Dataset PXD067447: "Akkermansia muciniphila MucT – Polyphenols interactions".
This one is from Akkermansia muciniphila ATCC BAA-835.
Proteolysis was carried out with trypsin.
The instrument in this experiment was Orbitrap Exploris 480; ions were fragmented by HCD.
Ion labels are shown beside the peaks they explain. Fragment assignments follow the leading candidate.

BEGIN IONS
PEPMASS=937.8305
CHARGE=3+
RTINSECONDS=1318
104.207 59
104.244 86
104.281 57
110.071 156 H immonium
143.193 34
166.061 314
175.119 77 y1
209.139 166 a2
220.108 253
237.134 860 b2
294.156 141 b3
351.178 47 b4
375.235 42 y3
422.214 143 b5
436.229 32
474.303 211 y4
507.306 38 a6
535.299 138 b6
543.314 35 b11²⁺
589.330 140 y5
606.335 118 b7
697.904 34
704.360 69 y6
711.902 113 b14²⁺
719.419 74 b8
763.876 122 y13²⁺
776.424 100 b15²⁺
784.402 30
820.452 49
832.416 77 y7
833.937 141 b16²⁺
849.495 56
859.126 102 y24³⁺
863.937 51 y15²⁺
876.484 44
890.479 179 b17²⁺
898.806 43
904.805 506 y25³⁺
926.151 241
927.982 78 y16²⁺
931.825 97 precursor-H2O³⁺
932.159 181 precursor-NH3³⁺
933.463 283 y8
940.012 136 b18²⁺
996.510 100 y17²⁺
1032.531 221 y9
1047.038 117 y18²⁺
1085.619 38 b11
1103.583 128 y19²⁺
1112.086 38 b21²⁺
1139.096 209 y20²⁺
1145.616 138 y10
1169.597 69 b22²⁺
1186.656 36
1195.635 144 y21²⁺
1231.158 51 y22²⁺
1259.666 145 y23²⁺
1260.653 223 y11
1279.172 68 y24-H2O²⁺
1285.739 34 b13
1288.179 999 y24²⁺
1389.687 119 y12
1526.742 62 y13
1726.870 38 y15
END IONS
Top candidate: VHGGALALTHKSLHEDIVTQDDVSIR (very high, 99%)
Modified residues: none
Molecular formula: C121H199N37O40
Theoretical neutral mass: 2810.4675 Da
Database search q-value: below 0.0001
Protein match: Transcriptional regulator, DeoR family (Amuc_0468, B2UNT6)
Protein positions: 53-78
Taxon: Akkermansia muciniphila